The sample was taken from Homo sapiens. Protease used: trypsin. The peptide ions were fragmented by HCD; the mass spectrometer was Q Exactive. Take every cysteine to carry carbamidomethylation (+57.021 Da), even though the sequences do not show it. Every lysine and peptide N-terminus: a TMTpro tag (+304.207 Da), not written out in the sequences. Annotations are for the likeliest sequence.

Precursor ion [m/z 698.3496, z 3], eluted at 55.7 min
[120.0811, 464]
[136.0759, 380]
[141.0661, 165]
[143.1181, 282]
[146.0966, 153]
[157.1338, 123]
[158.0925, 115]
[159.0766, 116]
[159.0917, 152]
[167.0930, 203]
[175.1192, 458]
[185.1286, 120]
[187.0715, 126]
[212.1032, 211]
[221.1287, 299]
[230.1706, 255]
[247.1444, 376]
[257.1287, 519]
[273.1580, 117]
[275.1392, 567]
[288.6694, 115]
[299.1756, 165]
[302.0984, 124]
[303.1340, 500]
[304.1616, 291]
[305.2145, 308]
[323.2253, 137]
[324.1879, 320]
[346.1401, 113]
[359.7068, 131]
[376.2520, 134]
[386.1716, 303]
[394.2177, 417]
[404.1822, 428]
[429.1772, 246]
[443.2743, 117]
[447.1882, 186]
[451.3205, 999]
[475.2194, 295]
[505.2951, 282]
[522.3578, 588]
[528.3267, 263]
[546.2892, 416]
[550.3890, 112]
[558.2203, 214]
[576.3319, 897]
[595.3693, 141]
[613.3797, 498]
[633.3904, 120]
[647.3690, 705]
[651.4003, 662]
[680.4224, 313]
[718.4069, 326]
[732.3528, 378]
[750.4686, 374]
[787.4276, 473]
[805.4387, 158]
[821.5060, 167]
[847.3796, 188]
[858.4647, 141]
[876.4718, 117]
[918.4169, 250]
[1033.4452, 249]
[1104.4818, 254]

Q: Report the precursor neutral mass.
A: 2092.027 Da, from (m/z − 1.00728) × 3.

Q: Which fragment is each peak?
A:
175.1192 y(1)+ +R
304.1616 y(2)+ +E
546.2892 y(4)+ +LE
732.3528 y(6)+ +AD
847.3796 y(7)+ +D
918.4169 y(8)+ +A
1033.4452 y(9)+ +D
1104.4818 y(10)+ +A
376.2520 b(1)+ +A
505.2951 b(2)+ +E
576.3319 b(3)+ +A
647.3690 b(4)+ +A
718.4069 b(5)+ +A
805.4387 b(6)+ +S
876.4718 b(7)+ +A
158.0925 y(1)-NH3+
787.4276 b(6)-H2O+
858.4647 b(7)-H2O+
302.0984 internal DAD
305.2145 cleaved tag

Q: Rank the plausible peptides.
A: AEAAASALADADADLEER
Probability: 0.99
Other possibilities: n/a

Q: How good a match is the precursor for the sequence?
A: m/z calculated: 698.3488. Resulting error: +1.2 ppm.

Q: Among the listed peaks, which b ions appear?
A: b1, b2, b3, b4, b5, b6 and b7.

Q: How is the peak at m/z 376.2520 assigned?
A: m/z 376.2520 corresponds to b(1)+, i.e. the first residue (A), charge 1+.

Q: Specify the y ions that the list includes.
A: y1, y2, y4, y6, y7, y8, y9 and y10.